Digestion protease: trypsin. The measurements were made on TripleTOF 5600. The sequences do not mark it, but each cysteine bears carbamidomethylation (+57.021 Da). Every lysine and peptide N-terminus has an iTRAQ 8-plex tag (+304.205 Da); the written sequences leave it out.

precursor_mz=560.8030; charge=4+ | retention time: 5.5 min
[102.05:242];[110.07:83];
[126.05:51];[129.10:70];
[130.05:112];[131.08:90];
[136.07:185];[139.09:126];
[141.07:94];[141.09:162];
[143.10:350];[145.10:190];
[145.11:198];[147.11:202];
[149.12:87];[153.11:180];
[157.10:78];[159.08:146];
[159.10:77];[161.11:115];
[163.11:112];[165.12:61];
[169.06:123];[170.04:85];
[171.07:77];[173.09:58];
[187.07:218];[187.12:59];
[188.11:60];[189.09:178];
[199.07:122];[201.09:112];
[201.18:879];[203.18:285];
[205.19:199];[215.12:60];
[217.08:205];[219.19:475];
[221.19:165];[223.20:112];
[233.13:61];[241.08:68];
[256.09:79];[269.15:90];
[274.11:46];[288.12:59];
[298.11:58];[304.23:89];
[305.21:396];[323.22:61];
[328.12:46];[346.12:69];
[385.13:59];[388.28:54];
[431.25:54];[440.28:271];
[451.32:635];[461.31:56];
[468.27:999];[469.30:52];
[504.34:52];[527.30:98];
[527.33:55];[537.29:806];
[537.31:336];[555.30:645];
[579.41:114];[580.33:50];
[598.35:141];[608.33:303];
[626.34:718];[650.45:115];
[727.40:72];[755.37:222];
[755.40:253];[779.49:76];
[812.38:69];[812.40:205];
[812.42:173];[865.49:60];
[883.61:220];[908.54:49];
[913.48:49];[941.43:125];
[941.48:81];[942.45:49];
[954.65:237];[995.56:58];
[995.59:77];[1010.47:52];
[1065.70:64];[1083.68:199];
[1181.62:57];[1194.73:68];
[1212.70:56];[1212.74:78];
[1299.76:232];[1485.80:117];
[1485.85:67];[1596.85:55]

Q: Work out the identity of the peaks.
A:
* 102.05 = imm. E
* 136.07 = imm. Y
* 288.12 = int SAE
* 305.21 = whole tag
* 346.12 = int ESE
* 440.28 = a1
* 451.32 = y1
* 468.27 = b1
* 527.30 = a2
* 537.29 = b2-H2O
* 555.30 = b2
* 598.35 = a3
* 608.33 = b3-H2O
* 626.34 = b3
* 812.40 = b5
* 883.61 = y2
* 954.65 = y3
* 1010.47 = b7-H2O
* 1065.70 = y4-H2O
* 1083.68 = y4
* 1194.73 = y5-H2O
* 1212.74 = y5
* 1299.76 = y6
* 1485.85 = y8
* 1596.85 = y9-H2O

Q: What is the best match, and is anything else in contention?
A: YSAEGESEEAKK - 99%

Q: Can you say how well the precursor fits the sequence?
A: Calc. m/z 560.8098, error -12.1 ppm.